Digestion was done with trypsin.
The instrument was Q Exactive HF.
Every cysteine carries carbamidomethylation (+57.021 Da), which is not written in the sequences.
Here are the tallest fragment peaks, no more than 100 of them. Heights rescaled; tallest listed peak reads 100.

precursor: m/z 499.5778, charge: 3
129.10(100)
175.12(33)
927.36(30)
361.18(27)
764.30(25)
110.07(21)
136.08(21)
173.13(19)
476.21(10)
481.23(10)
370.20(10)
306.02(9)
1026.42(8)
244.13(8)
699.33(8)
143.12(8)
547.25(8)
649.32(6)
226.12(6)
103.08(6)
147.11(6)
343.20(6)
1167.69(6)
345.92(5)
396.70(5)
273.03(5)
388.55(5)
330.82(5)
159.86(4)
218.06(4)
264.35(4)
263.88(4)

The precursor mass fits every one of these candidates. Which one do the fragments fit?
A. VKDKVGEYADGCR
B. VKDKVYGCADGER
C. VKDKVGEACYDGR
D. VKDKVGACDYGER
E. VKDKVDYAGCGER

B, i.e. VKDKVYGCADGER.

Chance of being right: 99%
Fragment ions: 175.12 -> y1, 361.18 -> y3, 476.21 -> y4, 547.25 -> y5, 764.30 -> y7, 927.36 -> y8, 699.33 -> y12^2, 343.20 -> b3, 244.13 -> int. KD, 136.08 -> imm. Y